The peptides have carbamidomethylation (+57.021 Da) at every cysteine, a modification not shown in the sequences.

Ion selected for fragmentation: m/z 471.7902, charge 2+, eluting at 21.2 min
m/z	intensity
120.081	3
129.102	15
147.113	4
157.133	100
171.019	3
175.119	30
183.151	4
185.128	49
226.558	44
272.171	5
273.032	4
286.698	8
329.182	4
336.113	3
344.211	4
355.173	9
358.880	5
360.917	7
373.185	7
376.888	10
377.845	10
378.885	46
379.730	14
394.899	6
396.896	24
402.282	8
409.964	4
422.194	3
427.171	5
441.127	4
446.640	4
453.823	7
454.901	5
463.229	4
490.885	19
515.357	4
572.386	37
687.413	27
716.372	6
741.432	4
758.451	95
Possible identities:
#1 AIADGLVKR, tentative
#2 AIADGIVKR, tentative
Mass alone cannot separate the I and L versions.
Fragment annotation, assuming the first:
ion	m/z
a2	157.133
y1	175.119
b2	185.128
y5(2+)	286.698
y6(2+)	344.211
y7(2+)	379.730
y3	402.282
y5	572.386
y6	687.413
y7-NH3	741.432
y7	758.451

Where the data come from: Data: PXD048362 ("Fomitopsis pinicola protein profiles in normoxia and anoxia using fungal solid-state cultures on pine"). Species sampled: Fomitopsis pinicola. The sample was digested using trypsin. The data come from Orbitrap Exploris 480.